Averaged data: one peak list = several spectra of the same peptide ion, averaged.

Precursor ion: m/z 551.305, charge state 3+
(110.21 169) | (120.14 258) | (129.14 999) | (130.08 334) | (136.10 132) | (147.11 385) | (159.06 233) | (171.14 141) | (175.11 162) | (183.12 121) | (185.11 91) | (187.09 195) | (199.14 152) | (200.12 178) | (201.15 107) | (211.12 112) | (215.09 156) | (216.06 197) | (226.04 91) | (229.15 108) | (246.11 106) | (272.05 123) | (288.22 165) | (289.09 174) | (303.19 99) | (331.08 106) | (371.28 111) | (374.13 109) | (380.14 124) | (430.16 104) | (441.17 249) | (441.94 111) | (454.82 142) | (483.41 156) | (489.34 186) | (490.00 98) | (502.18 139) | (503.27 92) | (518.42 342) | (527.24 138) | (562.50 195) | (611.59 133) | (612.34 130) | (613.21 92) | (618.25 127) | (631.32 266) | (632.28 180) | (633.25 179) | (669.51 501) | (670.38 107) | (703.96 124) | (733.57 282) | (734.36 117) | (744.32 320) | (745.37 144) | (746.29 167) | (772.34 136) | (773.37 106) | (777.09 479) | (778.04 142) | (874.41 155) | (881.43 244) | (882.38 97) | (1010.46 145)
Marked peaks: 147.11 y1 | 246.11 y2 | 303.19 y3 | 374.13 y4 | 631.32 y6 | 744.32 y7 | 881.43 y8 | 1010.46 y9 | 562.50 y10 2+ | 669.51 y12 2+ | 733.57 y13 2+ | 777.09 y14 2+ | 518.42 y14 3+ | 187.09 b2 | 430.16 b4 | 454.82 b8 2+ | 703.96 b13 2+ | 129.14 y1-H2O | 229.15 y2-NH3 | 159.06 a2 | 502.18 y5 or b9-H2O 2+ | 745.37 y7 iso1 | 882.38 y8 iso1
Call: VSKDVLEHLEQAGVK (99%)
Theoretical neutral mass: 1650.8941 Da | Share of listed intensity explained: 49%

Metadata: Sample organism: Zea mays. Peptide fragmentation: HCD. MS2 resolution: low (0.5 m/z tolerance).